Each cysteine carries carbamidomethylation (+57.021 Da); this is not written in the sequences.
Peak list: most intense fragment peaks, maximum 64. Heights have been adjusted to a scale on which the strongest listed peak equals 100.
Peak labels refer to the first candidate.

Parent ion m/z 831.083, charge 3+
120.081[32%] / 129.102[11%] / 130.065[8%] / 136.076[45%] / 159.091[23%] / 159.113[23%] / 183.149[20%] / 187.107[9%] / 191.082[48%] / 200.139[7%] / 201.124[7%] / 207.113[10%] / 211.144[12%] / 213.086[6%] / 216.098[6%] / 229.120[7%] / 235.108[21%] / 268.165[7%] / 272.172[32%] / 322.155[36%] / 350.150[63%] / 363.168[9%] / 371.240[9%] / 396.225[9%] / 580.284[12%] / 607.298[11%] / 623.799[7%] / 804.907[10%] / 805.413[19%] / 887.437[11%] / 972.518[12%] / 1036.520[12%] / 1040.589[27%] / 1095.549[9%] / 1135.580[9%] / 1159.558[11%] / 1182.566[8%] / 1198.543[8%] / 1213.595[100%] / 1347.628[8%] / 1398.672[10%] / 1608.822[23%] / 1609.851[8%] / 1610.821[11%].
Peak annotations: 120.08: F immonium, 136.08: Y immonium, 159.09: W immonium, 159.11: VS-CO internal, 183.15: PL-CO internal, 187.11: VS internal, 201.12: LS internal, 207.11: SF-CO internal, 211.14: PL internal, 216.10: QS internal, 235.11: SF internal, 268.17: PLG internal, 272.17: y2, 322.16: a2, 350.15: b2, 371.24: y3, 396.23: PLGQ internal, 607.30: y10++, 804.91: y14++, 805.41: y14++ iso1, 887.44: y7, 1213.60: y10, 1398.67: y12, 1608.82: y14
Putative peptide: YWVSFLSPLGQPTQSEYHVPR
Chance of being right: 90%
Alternatives: none in contention
Molecular formula: C117H167N29O32
Backbone bonds with an ion: 7 of 20
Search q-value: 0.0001
Protein: Beta-galactosidase (A0A3Q7EW07)
Location: 2446-2466
Taxon: Solanum lycopersicum
Precursor neutral mass: 2490.227 Da
Order not shown by the fragments: Y1-W2, V3-S7, P8-L9, G10-Q11, P12-Q14, S15-H18, P20-R21

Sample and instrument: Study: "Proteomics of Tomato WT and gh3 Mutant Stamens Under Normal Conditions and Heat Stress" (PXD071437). The sample analysed here came from Solanum lycopersicum. Sample details: strain: Micro-Tom; material: stamens from 10 mm floral buds. Enzyme: trypsin. MS/MS acquired on Q Exactive.